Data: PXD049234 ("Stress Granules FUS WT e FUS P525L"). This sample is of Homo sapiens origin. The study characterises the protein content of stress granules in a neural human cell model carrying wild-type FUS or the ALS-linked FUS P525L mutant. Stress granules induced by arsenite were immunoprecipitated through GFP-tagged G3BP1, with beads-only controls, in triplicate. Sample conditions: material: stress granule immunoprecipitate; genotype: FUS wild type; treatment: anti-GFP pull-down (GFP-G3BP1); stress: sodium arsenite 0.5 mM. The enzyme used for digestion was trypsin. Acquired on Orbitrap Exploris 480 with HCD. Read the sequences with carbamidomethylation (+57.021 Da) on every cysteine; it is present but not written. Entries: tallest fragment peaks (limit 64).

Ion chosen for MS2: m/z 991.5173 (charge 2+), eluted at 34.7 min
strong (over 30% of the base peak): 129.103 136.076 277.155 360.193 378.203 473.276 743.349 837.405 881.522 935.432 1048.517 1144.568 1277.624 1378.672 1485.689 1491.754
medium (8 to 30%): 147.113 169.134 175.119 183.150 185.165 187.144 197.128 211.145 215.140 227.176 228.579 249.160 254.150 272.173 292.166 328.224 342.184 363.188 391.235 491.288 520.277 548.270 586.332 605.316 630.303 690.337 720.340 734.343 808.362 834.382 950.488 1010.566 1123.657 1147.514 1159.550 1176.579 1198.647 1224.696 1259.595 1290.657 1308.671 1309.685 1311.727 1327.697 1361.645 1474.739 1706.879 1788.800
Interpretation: LYTILTTQLTNDELSEK
Confidence: 99%
Precursor mass error: -2.8 ppm
Matched intensity: 54%
Cleavages seen: 14 of 16
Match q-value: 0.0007
Taxon: Homo sapiens
Assignments:
- y1-H2O, 129.103
- imm(Y), 136.076
- y1, 147.113
- int(TI-CO), 187.144
- int(TI-H2O), 197.128
- int(TI), 215.140
- int(IL), 227.176
- a2, 249.160
- b2, 277.155
- int(TIL), 328.224
- b3-H2O, 360.193
- y3, 363.188
- b3, 378.203
- b4-H2O, 473.276
- b4, 491.288
- y5, 605.316
- y6, 720.340
- y7, 834.382
- y8, 935.432
- y9, 1048.517
- y10-NH3, 1159.550
- y10, 1176.579
- y11, 1277.624
- y12-NH3, 1361.645
- y12, 1378.672
- y13-NH3, 1474.739
- y13, 1491.754
- b15, 1706.879